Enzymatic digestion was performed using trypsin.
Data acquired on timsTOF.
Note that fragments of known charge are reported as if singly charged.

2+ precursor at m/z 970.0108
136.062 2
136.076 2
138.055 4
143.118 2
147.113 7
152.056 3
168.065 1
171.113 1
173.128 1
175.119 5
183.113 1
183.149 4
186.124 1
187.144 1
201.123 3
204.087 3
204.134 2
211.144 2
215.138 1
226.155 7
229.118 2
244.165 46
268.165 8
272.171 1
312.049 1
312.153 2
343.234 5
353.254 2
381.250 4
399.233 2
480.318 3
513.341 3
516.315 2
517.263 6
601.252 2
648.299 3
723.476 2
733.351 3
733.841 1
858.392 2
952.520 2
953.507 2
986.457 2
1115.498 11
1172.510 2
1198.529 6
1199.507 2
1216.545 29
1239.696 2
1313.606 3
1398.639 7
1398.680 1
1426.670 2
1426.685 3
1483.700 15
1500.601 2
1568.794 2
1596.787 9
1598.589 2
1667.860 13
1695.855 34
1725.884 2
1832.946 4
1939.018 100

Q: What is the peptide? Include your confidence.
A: RLEGEDSAQETPIGLVPK (confidence 99%)

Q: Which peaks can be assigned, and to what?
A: IG-CO internal at 143.118, y1+ at 147.113, IG internal at 171.113, PI-CO internal at 183.149, PI internal at 211.144, y2-H2O+ at 226.155, y2+ at 244.165, PIG internal at 268.165, y3+ at 343.234, PIGL internal at 381.250, b3+ at 399.233, PIGLV internal at 480.318, y5+ at 513.341, b12-H2O++ at 648.299, y7+ at 723.476, b14-H2O++ at 733.351, b14-NH3++ at 733.841, b8+ at 858.392, b9+ at 986.457, b10+ at 1115.498, b11-H2O+ at 1198.529, b11+ at 1216.545, y12+ at 1239.696, b12+ at 1313.606, a13+ at 1398.680, b13+ at 1426.685, b14+ at 1483.700, a15+ at 1568.794, b15+ at 1596.787, a16+ at 1667.860, b16+ at 1695.855, p+ at 1939.018

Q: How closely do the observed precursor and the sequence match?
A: Since the calculated m/z is 970.0102, the error works out to +0.6 ppm.

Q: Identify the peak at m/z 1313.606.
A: At m/z 1313.606: b12+, corresponding to the first 12 residues (RLEGEDSAQETP), charge 1+.

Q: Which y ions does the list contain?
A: y1, y2, y3, y5, y7 and y12.